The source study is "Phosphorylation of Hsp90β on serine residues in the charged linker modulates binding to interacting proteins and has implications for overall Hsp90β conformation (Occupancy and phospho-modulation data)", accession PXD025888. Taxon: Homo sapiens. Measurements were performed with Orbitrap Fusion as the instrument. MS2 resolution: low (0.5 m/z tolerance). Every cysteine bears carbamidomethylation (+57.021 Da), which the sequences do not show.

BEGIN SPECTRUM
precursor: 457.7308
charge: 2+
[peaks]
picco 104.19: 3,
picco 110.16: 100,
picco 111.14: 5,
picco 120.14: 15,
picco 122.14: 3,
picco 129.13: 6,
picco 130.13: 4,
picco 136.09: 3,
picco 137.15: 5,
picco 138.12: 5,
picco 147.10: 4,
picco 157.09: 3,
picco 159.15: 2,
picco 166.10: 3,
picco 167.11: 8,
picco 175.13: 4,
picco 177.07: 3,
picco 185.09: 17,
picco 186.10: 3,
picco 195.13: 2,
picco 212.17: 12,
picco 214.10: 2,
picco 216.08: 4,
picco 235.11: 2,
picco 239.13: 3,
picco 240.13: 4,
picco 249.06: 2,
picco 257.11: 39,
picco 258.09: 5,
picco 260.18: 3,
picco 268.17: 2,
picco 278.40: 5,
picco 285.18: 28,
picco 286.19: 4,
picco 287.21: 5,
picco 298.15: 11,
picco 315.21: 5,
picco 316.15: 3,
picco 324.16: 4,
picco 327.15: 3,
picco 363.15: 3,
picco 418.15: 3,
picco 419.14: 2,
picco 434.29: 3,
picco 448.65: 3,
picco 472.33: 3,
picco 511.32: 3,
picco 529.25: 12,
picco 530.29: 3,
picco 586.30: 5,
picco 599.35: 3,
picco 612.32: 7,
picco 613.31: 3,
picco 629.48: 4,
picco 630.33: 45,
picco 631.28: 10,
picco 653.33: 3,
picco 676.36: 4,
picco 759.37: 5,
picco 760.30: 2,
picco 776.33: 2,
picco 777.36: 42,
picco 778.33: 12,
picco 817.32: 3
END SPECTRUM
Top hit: HFTGGVMR(+10.01) 0.99
PTMs: a heavy SILAC label on R8
Backbone bonds with an ion: 5 of 7
Source protein: Lymphoid-specific helicase (HELLS, Q9NRZ9)
Residues: 217-224
Organism: Homo sapiens
Precursor neutral mass: 913.447 Da
Order taken from the database: G4-V6
Interpreted peaks:
Imm-F 120.14
y(1)-18 167.11
y(1) 185.09
a(2) 257.11
b(2) 285.18
y(2)-18 298.15
y(5) 529.25
y(5) isotope 530.29
b(6) 599.35
y(6)-18 612.32
y(6) 630.33
y(6) isotope 631.28
y(7)-18 759.37
y(7) 777.36
y(7) isotope 778.33